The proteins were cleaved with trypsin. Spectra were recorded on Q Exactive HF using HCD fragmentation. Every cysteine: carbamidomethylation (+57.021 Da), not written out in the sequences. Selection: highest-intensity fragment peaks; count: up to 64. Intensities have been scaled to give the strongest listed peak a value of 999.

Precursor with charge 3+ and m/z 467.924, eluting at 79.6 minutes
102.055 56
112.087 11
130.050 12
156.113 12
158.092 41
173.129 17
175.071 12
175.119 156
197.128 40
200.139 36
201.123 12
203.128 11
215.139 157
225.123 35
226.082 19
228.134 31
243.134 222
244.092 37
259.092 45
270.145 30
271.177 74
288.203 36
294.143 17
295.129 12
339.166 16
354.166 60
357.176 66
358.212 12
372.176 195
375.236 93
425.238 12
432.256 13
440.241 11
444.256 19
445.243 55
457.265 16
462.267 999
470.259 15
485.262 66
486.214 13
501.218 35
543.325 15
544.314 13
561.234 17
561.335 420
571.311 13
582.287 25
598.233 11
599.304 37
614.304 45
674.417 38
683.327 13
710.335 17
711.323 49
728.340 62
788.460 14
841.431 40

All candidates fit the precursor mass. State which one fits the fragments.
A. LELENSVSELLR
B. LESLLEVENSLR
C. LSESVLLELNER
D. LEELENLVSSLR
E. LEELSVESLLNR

Chosen: D (LEELENLVSSLR). Looking at matched b and y ions, we get 5 for A, 4 for B, 2 for C, 13 for D and 4 for E.

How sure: near certain, 99%
Explained peaks:
m/z 175.119: y1
m/z 288.203: y2
m/z 375.236: y3
m/z 462.267: y4
m/z 561.335: y5
m/z 674.417: y6
m/z 788.460: y7
m/z 243.134: b2
m/z 372.176: b3
m/z 485.262: b4
m/z 614.304: b5
m/z 728.340: b6
m/z 841.431: b7
m/z 158.092: y1-NH3
m/z 271.177: y2-NH3
m/z 358.212: y3-NH3
m/z 444.256: y4-H2O
m/z 445.243: y4-NH3
m/z 543.325: y5-H2O
m/z 544.314: y5-NH3
m/z 571.311: y10-H2O++
m/z 225.123: b2-H2O
m/z 354.166: b3-H2O
m/z 710.335: b6-H2O
m/z 711.323: b6-NH3
m/z 215.139: a2
m/z 457.265: a4
m/z 173.129: int SL-CO
m/z 175.071: int SS
m/z 200.139: int NL-CO
m/z 201.123: int SL
m/z 226.082: int EN-H2O
m/z 228.134: int NL
m/z 244.092: int EN
m/z 259.092: int EE
m/z 339.166: int LEN-H2O
m/z 357.176: int LEN
m/z 470.259: int LENL
m/z 501.218: int EELE
m/z 102.055: imm. E
m/z 112.087: imm. R-NH3